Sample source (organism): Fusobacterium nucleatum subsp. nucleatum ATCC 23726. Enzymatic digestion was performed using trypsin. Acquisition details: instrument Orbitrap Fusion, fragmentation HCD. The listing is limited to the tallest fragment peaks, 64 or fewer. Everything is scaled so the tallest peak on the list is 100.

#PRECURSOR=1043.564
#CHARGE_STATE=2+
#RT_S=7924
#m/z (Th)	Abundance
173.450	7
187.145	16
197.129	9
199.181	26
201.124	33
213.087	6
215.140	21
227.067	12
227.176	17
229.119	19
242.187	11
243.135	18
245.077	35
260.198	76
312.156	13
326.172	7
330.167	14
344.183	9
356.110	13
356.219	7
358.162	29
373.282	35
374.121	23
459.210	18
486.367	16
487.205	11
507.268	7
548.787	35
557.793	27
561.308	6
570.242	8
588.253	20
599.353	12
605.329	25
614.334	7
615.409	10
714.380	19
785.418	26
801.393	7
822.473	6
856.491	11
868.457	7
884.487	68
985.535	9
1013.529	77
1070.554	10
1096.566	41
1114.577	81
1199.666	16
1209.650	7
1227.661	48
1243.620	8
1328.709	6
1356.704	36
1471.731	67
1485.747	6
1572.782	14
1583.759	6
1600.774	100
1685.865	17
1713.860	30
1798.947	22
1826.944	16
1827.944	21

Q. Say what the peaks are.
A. [(260.198, "y(2) +IK"), (373.282, "y(3) +I"), (486.367, "y(4) +I"), (615.409, "y(5) +E"), (229.119, "b(2) +DI"), (330.167, "b(3) +T"), (599.353, "b(5) +LR"), (714.380, "b(6) +D"), (785.418, "b(7) +A"), (884.487, "b(8) +V"), (1013.529, "b(9) +E"), (507.268, "b(9)²⁺"), (1114.577, "b(10) +T"), (557.793, "b(10)²⁺"), (1227.661, "b(11) +I"), (614.334, "b(11)²⁺"), (1356.704, "b(12) +E"), (1471.731, "b(13) +D"), (1600.774, "b(14) +E"), (1713.860, "b(15) +I"), (1826.944, "b(16) +I"), (242.187, "y(2)-H2O"), (312.156, "b(3)-H2O"), (1096.566, "b(10)-H2O"), (548.787, "b(10)-H2O²⁺"), (1209.650, "b(11)-H2O"), (605.329, "b(11)-H2O²⁺"), (1583.759, "b(14)-NH3"), (201.124, "a(2)"), (856.491, "a(8)"), (985.535, "a(9)"), (1199.666, "a(11)"), (1328.709, "a(12)"), (1572.782, "a(14)"), (1685.865, "a(15)"), (1798.947, "a(16)"), (187.145, "int. IT-CO"), (197.129, "int. IT-H2O"), (199.181, "int. II-CO"), (215.140, "int. IT"), (227.067, "int. ED-H2O"), (227.176, "int. II"), (243.135, "int. IE"), (245.077, "int. ED"), (326.172, "int. ETI-H2O"), (344.183, "int. ETI"), (356.110, "int. EDE-H2O"), (356.219, "int. EII"), (358.162, "int. IED"), (374.121, "int. EDE"), (459.210, "int. TIED"), (487.205, "int. IEDE"), (1827.944, "b(16) isotope")]

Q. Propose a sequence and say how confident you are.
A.
1. DITLRDAVETIEDEIIIK [99%]

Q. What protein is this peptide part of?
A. Transcriptional regulator, Rrf2 family (HMPREF0397_0942, D5RCK7), residues 73 to 90.

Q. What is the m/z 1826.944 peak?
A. The peak at m/z 1826.944 is the ion b(16), which here means the first 16 residues (DITLRDAVETIEDEII), charge 1+.

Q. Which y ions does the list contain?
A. y2, y3, y4 and y5.

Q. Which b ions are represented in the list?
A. b2, b3, b5, b6, b7, b8, b9, b10, b11, b12, b13, b14, b15 and b16.